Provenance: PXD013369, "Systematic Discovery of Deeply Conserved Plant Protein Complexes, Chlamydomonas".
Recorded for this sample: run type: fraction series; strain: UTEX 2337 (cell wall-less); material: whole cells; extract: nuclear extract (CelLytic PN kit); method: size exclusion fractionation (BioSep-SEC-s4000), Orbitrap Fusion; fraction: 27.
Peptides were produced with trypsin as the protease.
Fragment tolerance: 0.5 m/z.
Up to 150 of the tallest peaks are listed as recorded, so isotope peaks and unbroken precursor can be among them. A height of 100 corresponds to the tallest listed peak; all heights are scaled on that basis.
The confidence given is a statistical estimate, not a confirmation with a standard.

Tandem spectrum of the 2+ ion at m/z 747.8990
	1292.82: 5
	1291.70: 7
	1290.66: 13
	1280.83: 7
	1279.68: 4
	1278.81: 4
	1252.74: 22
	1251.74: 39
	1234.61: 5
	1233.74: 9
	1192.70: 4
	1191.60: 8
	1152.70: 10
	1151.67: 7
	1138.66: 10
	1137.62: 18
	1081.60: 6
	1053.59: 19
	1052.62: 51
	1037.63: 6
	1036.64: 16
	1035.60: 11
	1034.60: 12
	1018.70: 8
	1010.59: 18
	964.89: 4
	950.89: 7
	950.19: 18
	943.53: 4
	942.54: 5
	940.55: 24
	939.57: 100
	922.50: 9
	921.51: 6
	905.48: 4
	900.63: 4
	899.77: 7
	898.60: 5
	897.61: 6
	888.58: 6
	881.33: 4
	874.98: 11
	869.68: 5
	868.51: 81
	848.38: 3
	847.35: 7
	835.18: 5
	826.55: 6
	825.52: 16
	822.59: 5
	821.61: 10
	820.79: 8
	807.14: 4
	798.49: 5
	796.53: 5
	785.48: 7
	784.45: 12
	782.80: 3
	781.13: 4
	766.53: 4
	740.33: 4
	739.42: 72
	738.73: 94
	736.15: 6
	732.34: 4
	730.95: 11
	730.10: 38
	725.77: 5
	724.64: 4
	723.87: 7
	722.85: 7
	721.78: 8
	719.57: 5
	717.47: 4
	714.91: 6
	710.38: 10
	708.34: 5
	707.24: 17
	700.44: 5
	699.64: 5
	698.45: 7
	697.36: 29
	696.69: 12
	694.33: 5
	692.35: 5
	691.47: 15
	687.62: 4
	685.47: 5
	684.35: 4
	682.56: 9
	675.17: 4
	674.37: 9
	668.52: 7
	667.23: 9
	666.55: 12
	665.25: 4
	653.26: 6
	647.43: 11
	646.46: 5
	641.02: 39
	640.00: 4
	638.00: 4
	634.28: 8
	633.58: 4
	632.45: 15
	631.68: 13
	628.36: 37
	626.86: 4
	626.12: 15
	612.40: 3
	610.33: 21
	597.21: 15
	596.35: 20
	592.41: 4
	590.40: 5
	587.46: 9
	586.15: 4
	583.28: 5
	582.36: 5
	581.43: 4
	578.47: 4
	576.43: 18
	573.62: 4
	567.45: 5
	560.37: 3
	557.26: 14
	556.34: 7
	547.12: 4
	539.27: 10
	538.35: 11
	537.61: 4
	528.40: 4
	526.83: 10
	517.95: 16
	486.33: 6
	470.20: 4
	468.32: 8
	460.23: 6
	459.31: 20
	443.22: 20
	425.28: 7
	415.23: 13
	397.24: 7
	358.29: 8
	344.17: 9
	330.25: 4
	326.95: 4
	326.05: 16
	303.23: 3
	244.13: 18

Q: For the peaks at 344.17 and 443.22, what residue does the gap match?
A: Gap 99.05: valine (V), residue mass 99.07.

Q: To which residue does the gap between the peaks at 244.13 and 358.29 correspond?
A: Between the peaks lies a gap of 114.16, matching asparagine (N), for which the residue mass is 114.04.

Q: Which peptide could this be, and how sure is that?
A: LTEVINQTHTNPK - 0.99

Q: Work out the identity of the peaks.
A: 244.13 y2, 344.17 b3, 358.29 y3, 415.23 a4, 425.28 b4-H2O, 443.22 b4, 459.31 y4, 460.23 y4+i, 526.83 y9²⁺, 528.40 a5, 538.35 b5-H2O, 556.34 b5, 576.43 y10²⁺, 596.35 y5, 641.02 y11²⁺, 691.47 y12²⁺, 697.36 y6, 698.45 y6+i, 738.73 prec-H2O²⁺, 798.49 b7, 825.52 y7, 826.55 y7+i, 921.51 y8-H2O, 922.50 y8-NH3, 939.57 y8, 940.55 y8+i, 1034.60 y9-H2O, 1036.64 b9, 1037.63 b9+i, 1052.62 y9, 1053.59 y9+i, 1137.62 b10, 1138.66 b10+i, 1151.67 y10, 1233.74 b11-H2O, 1251.74 b11, 1252.74 b11+i

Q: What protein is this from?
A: Glycerol-3-phosphate dehydrogenase [NAD(+)] (CHLRE_10g421700v5, A0A2K3D977), residues 370 to 382.